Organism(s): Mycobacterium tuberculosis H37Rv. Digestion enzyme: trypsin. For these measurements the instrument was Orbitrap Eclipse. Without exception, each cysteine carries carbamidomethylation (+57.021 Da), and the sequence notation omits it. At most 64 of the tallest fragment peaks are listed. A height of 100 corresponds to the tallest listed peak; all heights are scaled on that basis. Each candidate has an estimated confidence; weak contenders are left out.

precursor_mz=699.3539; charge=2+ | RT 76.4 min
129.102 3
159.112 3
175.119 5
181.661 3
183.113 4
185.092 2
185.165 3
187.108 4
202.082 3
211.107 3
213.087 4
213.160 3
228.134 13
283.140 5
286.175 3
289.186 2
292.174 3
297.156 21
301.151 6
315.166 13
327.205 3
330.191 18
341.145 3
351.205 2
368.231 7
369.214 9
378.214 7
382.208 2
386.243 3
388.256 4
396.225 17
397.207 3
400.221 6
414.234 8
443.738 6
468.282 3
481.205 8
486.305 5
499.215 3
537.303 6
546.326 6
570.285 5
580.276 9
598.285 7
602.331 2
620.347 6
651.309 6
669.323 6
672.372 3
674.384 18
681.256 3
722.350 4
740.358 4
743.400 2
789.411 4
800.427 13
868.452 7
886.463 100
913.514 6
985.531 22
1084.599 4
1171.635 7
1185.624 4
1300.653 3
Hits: {"PDSGQLGAADTPLR": 0.90}
Elemental formula: C58H96N18O22 | Theoretical neutral mass: 1396.6947 Da | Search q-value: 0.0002
Labelled peaks: y1+ = 175.119 | y4+ = 486.305 | y6+ = 672.372 | y7+ = 743.400 | y8+ = 800.427 | y9+ = 913.514 | y12+ = 1185.624 | y13+ = 1300.653 | b2+ = 213.087 | b6+ = 598.285 | y3-NH3+ = 368.231 | b6-H2O+ = 580.276 | a2+ = 185.092
Apparently also in the isolation window: LNSVVPDGAGTVAAK, 2+, precursor 699.88. Ions: b2+ = 228.134 | y3+ = 289.186 | b3+ = 315.166 | y4+ = 388.256 | b4+ = 414.234 | y6+ = 546.326 | y8+ = 674.384 | y9+ = 789.411 | y10+ = 886.463 | y11+ = 985.531 | y12+ = 1084.599 | y13+ = 1171.635